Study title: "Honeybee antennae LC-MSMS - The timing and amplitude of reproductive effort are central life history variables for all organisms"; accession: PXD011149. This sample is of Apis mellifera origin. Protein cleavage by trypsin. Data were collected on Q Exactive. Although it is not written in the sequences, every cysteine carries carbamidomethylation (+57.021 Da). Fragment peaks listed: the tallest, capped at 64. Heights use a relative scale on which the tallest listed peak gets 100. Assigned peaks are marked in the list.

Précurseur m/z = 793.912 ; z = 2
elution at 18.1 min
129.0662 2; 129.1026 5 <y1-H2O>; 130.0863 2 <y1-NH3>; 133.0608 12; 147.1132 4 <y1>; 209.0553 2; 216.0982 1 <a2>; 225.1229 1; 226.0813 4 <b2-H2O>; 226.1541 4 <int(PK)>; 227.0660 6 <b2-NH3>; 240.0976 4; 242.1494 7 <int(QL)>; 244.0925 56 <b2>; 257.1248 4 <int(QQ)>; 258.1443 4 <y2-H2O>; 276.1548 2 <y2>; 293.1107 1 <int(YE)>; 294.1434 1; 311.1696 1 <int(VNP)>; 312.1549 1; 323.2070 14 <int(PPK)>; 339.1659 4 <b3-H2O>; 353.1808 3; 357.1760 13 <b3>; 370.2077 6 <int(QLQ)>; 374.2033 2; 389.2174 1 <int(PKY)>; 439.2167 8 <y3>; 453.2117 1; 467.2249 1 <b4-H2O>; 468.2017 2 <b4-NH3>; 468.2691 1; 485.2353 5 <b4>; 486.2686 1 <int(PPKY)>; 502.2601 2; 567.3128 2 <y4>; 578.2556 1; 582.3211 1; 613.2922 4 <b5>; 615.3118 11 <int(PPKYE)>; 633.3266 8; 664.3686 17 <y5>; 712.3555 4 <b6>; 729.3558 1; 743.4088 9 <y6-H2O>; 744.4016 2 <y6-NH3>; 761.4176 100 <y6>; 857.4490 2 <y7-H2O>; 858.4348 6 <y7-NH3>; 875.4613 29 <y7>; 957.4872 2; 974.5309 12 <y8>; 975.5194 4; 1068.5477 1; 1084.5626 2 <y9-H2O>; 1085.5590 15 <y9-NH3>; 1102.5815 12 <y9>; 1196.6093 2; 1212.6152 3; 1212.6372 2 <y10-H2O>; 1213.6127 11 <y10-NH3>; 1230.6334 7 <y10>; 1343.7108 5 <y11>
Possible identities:
1. DQLQQVNPPKYEK (confidence 0.99)
Modifications: none | Elemental formula: C70H111N19O23 | Calculated mass: 1585.8100 Da | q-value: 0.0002 | Taxon: Apis mellifera | Neutral mass: 1585.809 Da